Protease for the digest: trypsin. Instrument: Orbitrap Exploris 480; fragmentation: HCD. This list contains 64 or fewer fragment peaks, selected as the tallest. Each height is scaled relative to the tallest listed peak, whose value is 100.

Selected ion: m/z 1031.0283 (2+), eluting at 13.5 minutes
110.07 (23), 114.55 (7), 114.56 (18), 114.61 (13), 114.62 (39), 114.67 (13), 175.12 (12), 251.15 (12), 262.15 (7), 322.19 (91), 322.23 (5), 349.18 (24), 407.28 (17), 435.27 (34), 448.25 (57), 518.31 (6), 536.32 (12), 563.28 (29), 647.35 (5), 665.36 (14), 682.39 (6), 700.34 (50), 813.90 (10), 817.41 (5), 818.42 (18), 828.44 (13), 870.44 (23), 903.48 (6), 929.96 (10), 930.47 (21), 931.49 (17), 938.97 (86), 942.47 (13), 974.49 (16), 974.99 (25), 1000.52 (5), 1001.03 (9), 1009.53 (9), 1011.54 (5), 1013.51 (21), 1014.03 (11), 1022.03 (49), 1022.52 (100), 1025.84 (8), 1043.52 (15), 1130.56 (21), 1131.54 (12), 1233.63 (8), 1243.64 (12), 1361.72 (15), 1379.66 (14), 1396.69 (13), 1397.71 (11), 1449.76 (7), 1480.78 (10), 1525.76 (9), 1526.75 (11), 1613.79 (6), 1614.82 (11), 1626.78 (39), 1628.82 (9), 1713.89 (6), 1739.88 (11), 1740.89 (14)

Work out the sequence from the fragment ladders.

At charge 2+, a precursor m/z of 1031.0283 gives a neutral mass of 2060.042 Da.

From the C-terminus, the y series, with water plus one proton (19.018) as its origin:
y1 175.12: +156.10 = R
y2 262.15: +87.03 = S
y3 349.18: +87.03 = S
y4 448.25: +99.07 = V
y5 563.28: +115.03 = D
y6 700.34: +137.06 = H
y7 828.44: +128.10 = K
y8 942.47: +114.03 = N
y9 1043.52: +101.05 = T
y10 1130.56: +87.04 = S
y11 1243.64: +113.08 = L/I
y12 1396.69: +153.05 = H(+15.99)
y14 1626.78: +230.09 = possibly E + T, or M + V (order not shown)
y15 1739.88: +113.10 = L/I
Taking the last y ion from MH+ leaves 321.17 = a gap (residues unknown)

b ladder, starting at 1.007 for a proton, read from the N-terminus:
b? 322.19: +321.18 = a gap (residues unknown)
b? 435.27: +113.08 = L/I
b? 536.32: +101.05 = T
b? 665.36: +129.04 = E
b? 818.42: +153.06 = H(+15.99)
b? 931.49: +113.07 = L/I
b? 1233.63: +302.14 = a gap (residues unknown)
b? 1361.72: +128.09 = K

That gives <gap 321.18>LTEH(ox)LSTNKHDVSSR; these steps do not settle the rest. Mass does not tell L from I, so L stands for either.

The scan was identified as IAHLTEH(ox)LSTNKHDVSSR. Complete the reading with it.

- IAH: calculated 321.180, observed 321.18
Whole peptide: calculated 2060.040 Da, measured 2060.042.

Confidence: good
Fragment ions: 110.07 is immonium H, 175.12 is y1, 251.15 is HL internal, 262.15 is y2, 322.19 is b3, 349.18 is y3, 407.28 is a4, 435.27 is b4, 448.25 is y4, 518.31 is b5-H2O, 536.32 is b5, 563.28 is y5, 647.35 is b6-H2O, 665.36 is b6, 700.34 is y6, 813.90 is y14++, 818.42 is b7, 828.44 is y7, 870.44 is y15++, 929.96 is y16-H2O++, 930.47 is y16-NH3++, 931.49 is b8, 938.97 is y16++, 942.47 is y8, 974.49 is y17++, 974.99 is y17++ iso1, 1000.52 is b9-H2O, 1022.03 is p-H2O++, 1022.52 is p-NH3++, 1043.52 is y9, 1130.56 is y10, 1233.63 is b11, 1243.64 is y11, 1361.72 is b12, 1379.66 is y12-NH3, 1396.69 is y12, 1480.78 is b13-H2O, 1525.76 is y13, 1526.75 is y13 iso1, 1613.79 is b14, 1626.78 is y14, 1739.88 is y15, 1740.89 is y15 iso1